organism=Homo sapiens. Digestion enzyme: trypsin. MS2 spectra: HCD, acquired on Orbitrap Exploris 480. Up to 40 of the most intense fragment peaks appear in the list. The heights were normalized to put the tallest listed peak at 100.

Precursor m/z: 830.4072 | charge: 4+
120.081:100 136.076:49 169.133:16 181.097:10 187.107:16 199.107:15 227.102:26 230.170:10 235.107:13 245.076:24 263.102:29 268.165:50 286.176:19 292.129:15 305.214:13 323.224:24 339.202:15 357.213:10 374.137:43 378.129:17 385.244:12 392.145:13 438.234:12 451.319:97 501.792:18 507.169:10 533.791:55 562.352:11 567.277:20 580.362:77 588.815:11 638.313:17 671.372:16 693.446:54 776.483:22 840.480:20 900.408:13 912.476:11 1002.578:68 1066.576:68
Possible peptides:
  VSVVANTPSGPVEAFDFDEYQPEM[+15.9949]LEK[+304.2071]: 0.85
  something unlisted: 0.15
Modified residues: oxidation on M24 and a TMTpro tag on K27 | Molecular formula: C142[13C]7H225N31[15N]2O50S | Mass error: +0.7 ppm | Matched intensity: 92% | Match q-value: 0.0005 | Protein: Collagen alpha-3(VI) chain (COL6A3, P12111) | Taxon: Homo sapiens | Residues the ladder does not order: V1-S2, A5-T7, P8-G10, P11-Q21, P22-E23
Interpreted peaks: immonium F = 120.081, immonium Y = 136.076, TP-18 internal = 181.097, b2 = 187.107, TP internal = 199.107, PE internal = 227.102, FD-28 internal = 235.107, DE internal = 245.076, FD internal = 263.102, b3-18 = 268.165, b3 = 286.176, YQ internal = 292.129, intact tag = 305.214, SVVA internal = 357.213, PEM[+15.9949] internal = 374.137, DFD internal = 378.129, b4 = 385.244, FDE internal = 392.145, PSGPV internal = 438.234, y1 = 451.319, y6-64^2+ = 501.792, DFDE internal = 507.169, y6^2+ = 533.791, y2-18 = 562.352, PSGPVE internal = 567.277, y2 = 580.362, y7-18^2+ = 588.815, b7 = 671.372, y3 = 693.446, y4-64 = 776.483, y4 = 840.480, b10 = 912.476, y6-64 = 1002.578, y6 = 1066.576